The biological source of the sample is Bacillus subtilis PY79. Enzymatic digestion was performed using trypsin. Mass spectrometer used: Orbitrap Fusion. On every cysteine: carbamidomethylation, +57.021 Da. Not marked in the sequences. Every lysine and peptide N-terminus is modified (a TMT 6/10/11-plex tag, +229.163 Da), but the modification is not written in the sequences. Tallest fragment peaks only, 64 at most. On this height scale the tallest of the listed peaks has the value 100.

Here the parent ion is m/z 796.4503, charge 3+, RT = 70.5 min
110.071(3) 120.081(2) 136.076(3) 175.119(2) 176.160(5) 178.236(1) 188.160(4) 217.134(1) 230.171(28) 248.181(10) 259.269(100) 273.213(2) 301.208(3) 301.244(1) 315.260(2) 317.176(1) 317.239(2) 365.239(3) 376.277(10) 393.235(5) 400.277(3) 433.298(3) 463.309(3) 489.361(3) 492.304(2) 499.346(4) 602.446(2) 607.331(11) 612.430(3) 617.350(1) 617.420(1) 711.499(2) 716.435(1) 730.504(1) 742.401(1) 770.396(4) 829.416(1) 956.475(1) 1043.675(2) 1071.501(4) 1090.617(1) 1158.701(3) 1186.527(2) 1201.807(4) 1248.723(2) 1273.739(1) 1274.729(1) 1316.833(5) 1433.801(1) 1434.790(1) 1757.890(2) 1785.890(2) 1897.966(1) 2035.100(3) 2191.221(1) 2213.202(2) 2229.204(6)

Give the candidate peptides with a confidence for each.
{"YVDYWN(deam)DKNQLIK": "almost certain"}

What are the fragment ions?
y1 +K: 376.277
y2 +I: 489.361
y3 +L: 602.446
y4 +Q: 730.504
y6 +KN: 1201.807
y7 +D: 1316.833
y8^2+ +N(deam): 716.435
b1 +Y: 393.235
b2 +V: 492.304
b3 +D: 607.331
b4 +Y: 770.396
b5 +W: 956.475
b6 +N(deam): 1071.501
b7 +D: 1186.527
b9^2+ +KN: 829.416
b10 +Q: 1785.890
a1: 365.239
a4: 742.401
a10: 1757.890
imm(Y): 136.076
intact tag: 230.171

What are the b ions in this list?
b1, b2, b3, b4, b5, b6, b7, b9 and b10.

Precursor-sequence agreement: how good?
Since the calculated m/z is 796.4453, the error works out to +6.3 ppm.

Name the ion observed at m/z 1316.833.
What appears at m/z 1316.833 is y7, namely the last 7 residues (DKNQLIK), charge 1+.

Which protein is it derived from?
Poly(glycerol-phosphate) alpha-glucosyltransferase (tagE, P13484), residues 147 to 159.